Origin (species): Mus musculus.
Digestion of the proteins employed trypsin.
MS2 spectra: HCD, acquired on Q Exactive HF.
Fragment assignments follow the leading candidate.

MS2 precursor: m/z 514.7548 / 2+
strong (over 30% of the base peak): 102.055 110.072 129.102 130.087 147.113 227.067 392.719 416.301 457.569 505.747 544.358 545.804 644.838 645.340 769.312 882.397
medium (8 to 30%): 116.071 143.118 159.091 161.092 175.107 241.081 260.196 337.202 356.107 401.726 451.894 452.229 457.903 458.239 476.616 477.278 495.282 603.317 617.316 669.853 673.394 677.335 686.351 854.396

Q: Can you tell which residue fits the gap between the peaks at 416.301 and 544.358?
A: The step is 128.057; glutamine (Q) has residue mass 128.059 and matches it.

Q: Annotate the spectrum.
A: 102.06 E immonium | 129.10 y1-H2O | 130.09 y1-NH3 | 147.11 y1 | 227.07 b2 | 260.20 y2 | 337.20 y5^2+ | 356.11 b3 | 392.72 y6-H2O^2+ | 401.73 y6^2+ | 416.30 y3 | 505.75 prec-H2O^2+ | 544.36 y4 | 673.39 y5 | 769.31 b6 | 854.40 a7 | 882.40 b7

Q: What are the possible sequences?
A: [-17.0265]-QDEEQRLK
P(correct): 0.99

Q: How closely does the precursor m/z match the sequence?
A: Calculated m/z: 514.7540; error: +1.6 ppm.

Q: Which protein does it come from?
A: Calreticulin (Calr, P14211), residues 361 to 368.

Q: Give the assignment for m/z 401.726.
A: It is y6^2+ at m/z 401.726: the last 6 residues (EEQRLK), charge 2+.